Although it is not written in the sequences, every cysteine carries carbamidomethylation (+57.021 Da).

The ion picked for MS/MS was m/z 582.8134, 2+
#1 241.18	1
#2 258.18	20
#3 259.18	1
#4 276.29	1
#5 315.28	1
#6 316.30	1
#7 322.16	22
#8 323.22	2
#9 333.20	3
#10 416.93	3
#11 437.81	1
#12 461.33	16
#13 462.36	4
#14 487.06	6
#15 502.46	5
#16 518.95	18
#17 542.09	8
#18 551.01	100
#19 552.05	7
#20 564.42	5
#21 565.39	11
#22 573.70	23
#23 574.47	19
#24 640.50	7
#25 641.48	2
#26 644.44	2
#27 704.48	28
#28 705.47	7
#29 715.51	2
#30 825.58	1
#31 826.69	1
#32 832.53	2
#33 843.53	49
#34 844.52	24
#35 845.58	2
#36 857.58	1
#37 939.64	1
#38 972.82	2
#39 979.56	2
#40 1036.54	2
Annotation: 322.16 y2+ | 333.20 b3+ | 416.93 y7++ | 461.33 b4+ | 462.36 b4+ isotope | 518.95 y9++ | 573.70 p-H2O++ | 704.48 y6+ | 705.47 y6+ isotope | 832.53 y7+ | 843.53 b8+ | 844.52 b8+ isotope
Proposed sequence: KGFKPGLDM(+15.99)R
Posterior probability: 99%
Monoisotopic mass: 1163.6121 Da; Mass error: +0.1 ppm; Share of listed intensity explained: 48%; Backbone bonds with an ion: 4 of 9; Taxon: Homo sapiens; Stretches of unproven order: G2-F3, P5-D8, M9-R10

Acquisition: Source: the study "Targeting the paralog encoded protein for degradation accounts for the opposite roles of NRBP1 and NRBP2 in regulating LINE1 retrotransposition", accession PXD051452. The material is from Homo sapiens. Experimental condition: strain: MCF-7; material: cells; extract: immunoprecipitate, in-gel trypsin digest. The enzyme used for digestion was trypsin. Fragment tolerance: 0.5 m/z.